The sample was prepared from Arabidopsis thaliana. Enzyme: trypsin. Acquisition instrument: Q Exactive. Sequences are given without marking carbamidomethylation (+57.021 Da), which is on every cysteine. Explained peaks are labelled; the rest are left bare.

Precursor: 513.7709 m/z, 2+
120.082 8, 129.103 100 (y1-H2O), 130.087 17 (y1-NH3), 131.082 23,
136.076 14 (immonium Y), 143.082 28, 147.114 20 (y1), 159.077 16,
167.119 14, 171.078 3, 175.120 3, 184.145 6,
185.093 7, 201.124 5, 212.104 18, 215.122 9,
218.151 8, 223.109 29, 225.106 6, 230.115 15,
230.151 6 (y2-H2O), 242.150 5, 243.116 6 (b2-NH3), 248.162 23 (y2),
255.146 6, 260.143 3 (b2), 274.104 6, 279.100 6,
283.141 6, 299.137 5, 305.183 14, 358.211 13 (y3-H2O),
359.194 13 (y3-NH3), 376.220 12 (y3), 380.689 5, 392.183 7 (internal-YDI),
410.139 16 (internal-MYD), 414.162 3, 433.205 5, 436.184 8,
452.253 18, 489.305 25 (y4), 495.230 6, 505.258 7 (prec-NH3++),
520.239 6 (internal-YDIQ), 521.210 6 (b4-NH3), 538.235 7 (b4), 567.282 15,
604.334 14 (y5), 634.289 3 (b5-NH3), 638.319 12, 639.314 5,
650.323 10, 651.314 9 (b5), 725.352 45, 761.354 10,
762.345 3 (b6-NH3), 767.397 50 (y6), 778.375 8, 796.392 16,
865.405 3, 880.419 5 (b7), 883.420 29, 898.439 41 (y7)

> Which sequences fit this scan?
* KMYDIQTK: very high

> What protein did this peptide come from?
Large ribosomal subunit protein uL23z (RPL23AA, Q8LD46), residues 113 to 120 (other genes whose proteins hold it: 4).

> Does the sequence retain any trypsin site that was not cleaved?
Missed cleavages: 1; C-terminal to K1.